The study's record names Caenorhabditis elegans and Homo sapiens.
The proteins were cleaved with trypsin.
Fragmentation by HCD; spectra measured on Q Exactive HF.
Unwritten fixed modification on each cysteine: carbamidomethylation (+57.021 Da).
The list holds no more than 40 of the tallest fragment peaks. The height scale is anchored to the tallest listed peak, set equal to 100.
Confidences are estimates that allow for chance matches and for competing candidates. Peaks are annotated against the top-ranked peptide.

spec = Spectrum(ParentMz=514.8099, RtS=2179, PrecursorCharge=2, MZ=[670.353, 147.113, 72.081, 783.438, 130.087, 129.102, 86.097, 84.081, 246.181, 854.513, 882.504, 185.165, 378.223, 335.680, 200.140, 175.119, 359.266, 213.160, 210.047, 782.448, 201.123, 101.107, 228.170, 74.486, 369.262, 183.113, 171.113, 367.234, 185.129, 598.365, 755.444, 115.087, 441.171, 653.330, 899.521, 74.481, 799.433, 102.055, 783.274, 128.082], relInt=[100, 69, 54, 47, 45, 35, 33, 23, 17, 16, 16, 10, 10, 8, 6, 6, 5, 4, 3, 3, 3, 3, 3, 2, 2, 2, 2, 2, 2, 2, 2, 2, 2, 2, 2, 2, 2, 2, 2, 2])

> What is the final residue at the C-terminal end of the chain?
K = lysine.

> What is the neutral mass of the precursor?
1027.605 Da; that is (m/z − 1.00728) times 2.

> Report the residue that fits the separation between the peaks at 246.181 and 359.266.
The distance between the peaks is 113.085, which fits the residue mass of leucine or isoleucine (L/I), 113.084.

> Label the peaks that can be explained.
72.081 is immonium V; 84.081 is immonium K-17; 86.097 is immonium L/I; 101.107 is immonium K; 102.055 is immonium E; 129.102 is y1-18; 130.087 is y1-17; 147.113 is y1; 185.165 is a2; 213.160 is b2; 228.170 is y2-18; 246.181 is y2; 335.680 is b6^2+; 359.266 is y3; 369.262 is b3; 653.330 is b6-17; 670.353 is b6; 755.444 is a7; 783.438 is b7; 799.433 is y7-17; 854.513 is a8; 882.504 is b8

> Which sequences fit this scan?
1. VIREGDIVK [0.99]

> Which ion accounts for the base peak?
m/z 670.353 is assigned as b6, that is, the first 6 residues (VIREGD), charge 1+.

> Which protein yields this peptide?
ATP synthase subunit alpha, mitochondrial (atp-1, Q9XXK1, Caenorhabditis elegans), residues 109 to 117.